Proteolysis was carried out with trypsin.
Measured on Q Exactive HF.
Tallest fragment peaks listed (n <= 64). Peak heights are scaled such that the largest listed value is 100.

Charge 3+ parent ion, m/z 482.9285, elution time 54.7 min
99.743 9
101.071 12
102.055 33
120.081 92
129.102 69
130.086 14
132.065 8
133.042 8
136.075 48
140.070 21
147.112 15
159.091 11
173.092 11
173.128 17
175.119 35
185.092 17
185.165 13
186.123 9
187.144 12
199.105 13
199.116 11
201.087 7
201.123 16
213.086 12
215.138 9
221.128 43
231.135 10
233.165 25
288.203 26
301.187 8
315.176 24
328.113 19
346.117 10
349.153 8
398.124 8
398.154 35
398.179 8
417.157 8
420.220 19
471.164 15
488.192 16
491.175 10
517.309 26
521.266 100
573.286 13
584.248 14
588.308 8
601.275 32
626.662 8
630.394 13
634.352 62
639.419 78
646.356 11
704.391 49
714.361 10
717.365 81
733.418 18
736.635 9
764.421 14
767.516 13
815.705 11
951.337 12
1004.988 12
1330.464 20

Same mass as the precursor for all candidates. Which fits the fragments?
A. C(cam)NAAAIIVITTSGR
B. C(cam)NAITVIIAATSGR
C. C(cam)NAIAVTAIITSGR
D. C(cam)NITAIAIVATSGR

Option: A; peptide: C(cam)NAAAIIVITTSGR.

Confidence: 99%
Fragment matches:
a1	133.042
y1	175.119
b3	346.117
b4	417.157
y4	420.220
b5-NH3	471.164
b5	488.192
y5	521.266
b6-NH3	584.248
b6	601.275
y6	634.352
b7	714.361
y7	733.418